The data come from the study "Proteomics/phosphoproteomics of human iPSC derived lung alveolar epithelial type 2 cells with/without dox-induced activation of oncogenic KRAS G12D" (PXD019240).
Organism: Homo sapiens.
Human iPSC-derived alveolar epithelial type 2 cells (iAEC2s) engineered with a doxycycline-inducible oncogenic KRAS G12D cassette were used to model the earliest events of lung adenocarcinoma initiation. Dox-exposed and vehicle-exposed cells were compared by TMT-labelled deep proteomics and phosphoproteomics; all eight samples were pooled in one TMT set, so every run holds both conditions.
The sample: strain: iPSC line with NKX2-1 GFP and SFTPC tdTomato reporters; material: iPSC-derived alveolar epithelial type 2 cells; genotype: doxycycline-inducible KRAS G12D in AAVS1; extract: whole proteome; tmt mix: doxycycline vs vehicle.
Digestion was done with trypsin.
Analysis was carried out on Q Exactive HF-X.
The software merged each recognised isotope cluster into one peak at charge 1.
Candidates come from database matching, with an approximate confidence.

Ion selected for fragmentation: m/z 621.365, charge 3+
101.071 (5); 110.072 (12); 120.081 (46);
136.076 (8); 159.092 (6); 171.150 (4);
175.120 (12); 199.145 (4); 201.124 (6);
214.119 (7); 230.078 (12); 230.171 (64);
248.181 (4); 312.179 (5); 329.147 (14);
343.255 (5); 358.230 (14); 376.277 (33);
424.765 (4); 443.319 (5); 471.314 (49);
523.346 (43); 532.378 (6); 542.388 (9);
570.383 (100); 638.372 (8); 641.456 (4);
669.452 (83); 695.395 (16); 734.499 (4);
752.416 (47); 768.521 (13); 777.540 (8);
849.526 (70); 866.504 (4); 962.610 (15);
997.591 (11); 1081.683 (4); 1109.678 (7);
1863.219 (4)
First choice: [+229.1629]-GALVVVNDLGGDFK[+229.1629] (almost certain)
Chemical formula: C79[13C]8H142N18[15N]2O24; Monoisotopic mass: 1861.0715 Da; Share of listed intensity explained: 76%; Bonds covered: 11 of 13; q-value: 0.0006; Protein: Peroxisomal multifunctional enzyme type 2 (HSD17B4, P51659); Location: 33-46; Protein's organism: Homo sapiens; Stretches of unproven order: G1-A2, N7-D8
Peak labels:
  570.383 b4
  669.452 b5
  230.171 cleaved tag
  471.314 b3
  752.416 y5
  120.081 immonium F
  523.346 y2
  376.277 y1
  695.395 y4
  329.147 int VND
  358.230 b2
  768.521 b6
  230.078 int ND
  997.591 b8
  542.388 a4
  638.372 y3
  214.119 int VN
  443.319 a3
  199.145 int VV
  641.456 a5
  171.150 int VV-CO